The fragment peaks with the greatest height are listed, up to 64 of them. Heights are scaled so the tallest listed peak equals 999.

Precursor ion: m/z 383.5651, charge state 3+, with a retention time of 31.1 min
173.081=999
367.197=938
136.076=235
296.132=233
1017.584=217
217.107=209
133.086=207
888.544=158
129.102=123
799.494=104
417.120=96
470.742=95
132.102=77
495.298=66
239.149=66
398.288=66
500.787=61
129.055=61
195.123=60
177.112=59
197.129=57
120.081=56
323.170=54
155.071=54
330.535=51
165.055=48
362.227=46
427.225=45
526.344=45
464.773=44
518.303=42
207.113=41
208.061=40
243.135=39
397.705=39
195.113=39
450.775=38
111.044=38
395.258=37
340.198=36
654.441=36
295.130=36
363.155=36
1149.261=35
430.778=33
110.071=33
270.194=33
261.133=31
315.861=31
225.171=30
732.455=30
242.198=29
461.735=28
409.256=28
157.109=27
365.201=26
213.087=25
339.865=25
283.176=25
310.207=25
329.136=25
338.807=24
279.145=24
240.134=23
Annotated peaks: y1 +L = 132.102 | b2 +RI = 270.194 | b3 +K = 398.288 | b4 +Q = 526.344 | b5 +K = 654.441 | b6^2+ +Y = 409.256 | b7 +A = 888.544 | b8 +E = 1017.584 | y2-H2O = 243.135 | y6-H2O^2+ = 367.197 | b6-H2O = 799.494 | b8-NH3^2+ = 500.787 | a2 = 242.198 | immonium Y = 136.076
Rank 1: RIKQKYAEL
Conf.: 0.99
Modified residues: none
Chemical formula: C52H89N15O14
Precursor mass error: +1.8 ppm
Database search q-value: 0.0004
Taxon: Homo sapiens
Neutral mass: 1147.673 Da
Stretches of unproven order: R1-I2

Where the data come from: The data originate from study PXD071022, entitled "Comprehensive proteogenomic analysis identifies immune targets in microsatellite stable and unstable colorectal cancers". Sample source (organism): Homo sapiens. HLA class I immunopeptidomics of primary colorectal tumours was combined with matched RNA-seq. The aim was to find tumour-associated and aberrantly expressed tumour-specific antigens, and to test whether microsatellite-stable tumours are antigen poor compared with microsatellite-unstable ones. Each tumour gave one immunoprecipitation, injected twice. The sample: material: primary tumor tissue (colon); clinical group: colorectal signet ring cell carcinoma; extract: HLA class I peptides (W6/32 immunoprecipitation). The peptides were analyzed without enzymatic digestion. Recorded on Orbitrap Ascend.